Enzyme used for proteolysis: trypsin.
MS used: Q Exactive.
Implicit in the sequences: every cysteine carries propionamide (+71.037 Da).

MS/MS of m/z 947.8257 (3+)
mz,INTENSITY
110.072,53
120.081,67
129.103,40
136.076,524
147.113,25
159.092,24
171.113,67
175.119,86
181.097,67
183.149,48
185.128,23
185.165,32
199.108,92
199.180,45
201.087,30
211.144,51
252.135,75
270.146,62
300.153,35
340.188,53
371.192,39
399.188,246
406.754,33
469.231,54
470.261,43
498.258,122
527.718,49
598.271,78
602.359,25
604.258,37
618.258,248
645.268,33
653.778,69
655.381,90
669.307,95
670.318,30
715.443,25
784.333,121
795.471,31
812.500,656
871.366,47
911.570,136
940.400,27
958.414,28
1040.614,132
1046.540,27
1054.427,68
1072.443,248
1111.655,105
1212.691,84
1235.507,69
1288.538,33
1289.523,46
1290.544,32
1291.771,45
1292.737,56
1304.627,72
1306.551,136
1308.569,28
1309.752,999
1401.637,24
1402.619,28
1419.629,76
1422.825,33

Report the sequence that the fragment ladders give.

Precursor: m/z 947.8257; charge: 3+; neutral mass: 2840.455 Da.

y series, read from the C-terminus, beginning at water plus a proton (19.018):
y1 175.119: +156.101 = R
y(n) 602.359: +427.240 = an unassigned stretch
y(n) 715.443: +113.084 = L/I
y(n) 812.500: +97.057 = P
y(n) 911.570: +99.070 = V
y(n) 1040.614: +129.044 = E
y(n) 1111.655: +71.041 = A
y(n) 1212.691: +101.036 = T
y(n) 1309.752: +97.061 = P
y(n) 1422.825: +113.073 = L/I
Remainder from the last y ion to MH+: 1418.64 = an unassigned stretch

With a proton (1.007) as the starting point, the b ladder from the N-terminus reads:
b2 211.144: +210.137 = maybe L/I + P; order not shown
b3 340.188: +129.044 = E
b4 469.231: +129.043 = E
b5 598.271: +129.040 = E
b6 669.307: +71.036 = A
b7 784.333: +115.026 = D
b8 871.366: +87.033 = S
b9 958.414: +87.048 = S
b10 1072.443: +114.029 = N
b11 1235.507: +163.064 = Y
b12 1306.551: +71.044 = A
b13 1419.629: +113.078 = L/I

That gives [210.137 Da]EEEADSSNYALLPTAEVPL[427.240 Da]R; these steps do not settle the rest. Each L may be isoleucine.

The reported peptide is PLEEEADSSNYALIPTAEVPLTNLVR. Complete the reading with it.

210.137: PL, 210.137 by calculation
427.240: TNLV, 427.243 by calculation
The peptide's calculated mass is 2840.444 Da.

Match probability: 0.99
Peak assignments:
136.08 imm Y
171.11 internal-PT-28
175.12 y1
181.10 internal-PT-18
183.15 a2
185.13 internal-AL
199.11 internal-PT
201.09 internal-EA
211.14 b2
252.14 internal-PTA-18
270.15 internal-PTA
300.15 internal-AEV
340.19 b3
399.19 internal-PTAE
406.75 y7^2+
469.23 b4
498.26 internal-PTAEV
598.27 b5
602.36 y5
655.38 y12^2+
669.31 b6
715.44 y6
784.33 b7
795.47 y7-17
812.50 y7
871.37 b8
911.57 y8
940.40 b9-18
958.41 b9
1040.61 y9
1054.43 b10-18
1072.44 b10
1111.66 y10
1212.69 y11
1235.51 b11
1288.54 b12-18
1289.52 b12-17
1292.74 y12-17
1306.55 b12
1309.75 y12
1401.64 b13-18
1402.62 b13-17
1419.63 b13
1422.83 y13